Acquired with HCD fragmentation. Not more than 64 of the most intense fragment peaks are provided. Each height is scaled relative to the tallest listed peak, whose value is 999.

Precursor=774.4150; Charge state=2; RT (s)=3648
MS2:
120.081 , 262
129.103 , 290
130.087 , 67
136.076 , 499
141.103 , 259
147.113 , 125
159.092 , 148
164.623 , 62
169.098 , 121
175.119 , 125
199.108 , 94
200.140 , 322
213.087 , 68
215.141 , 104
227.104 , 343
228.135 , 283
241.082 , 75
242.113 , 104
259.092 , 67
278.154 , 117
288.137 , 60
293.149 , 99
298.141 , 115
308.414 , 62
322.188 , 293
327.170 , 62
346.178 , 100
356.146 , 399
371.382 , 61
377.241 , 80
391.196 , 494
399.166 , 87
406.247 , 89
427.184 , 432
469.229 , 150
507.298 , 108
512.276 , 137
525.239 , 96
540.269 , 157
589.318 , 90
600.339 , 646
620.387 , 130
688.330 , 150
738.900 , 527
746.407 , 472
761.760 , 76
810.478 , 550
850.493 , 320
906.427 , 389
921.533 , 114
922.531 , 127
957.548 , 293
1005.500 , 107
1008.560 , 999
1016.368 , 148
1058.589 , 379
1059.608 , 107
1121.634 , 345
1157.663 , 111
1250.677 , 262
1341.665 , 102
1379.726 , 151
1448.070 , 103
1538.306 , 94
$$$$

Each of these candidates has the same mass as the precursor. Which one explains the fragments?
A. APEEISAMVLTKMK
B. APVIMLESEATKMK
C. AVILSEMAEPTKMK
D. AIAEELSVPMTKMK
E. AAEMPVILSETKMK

Candidate A.

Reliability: confident, 99%
Identified fragments:
1008.560	y9
738.900	y13 2+
427.184	b4
356.146	PEE internal
1121.634	y10
850.493	y7
129.103	y1-H2O
1250.677	y11
141.103	a2
540.269	b5
1379.726	y12
469.229	PEEI internal
512.276	a5
620.387	y5
922.531	y8 iso1
147.113	y1
169.098	b2
278.154	y2
298.141	b3
921.533	y8
507.298	y4
406.247	y3
130.087	y1-NH3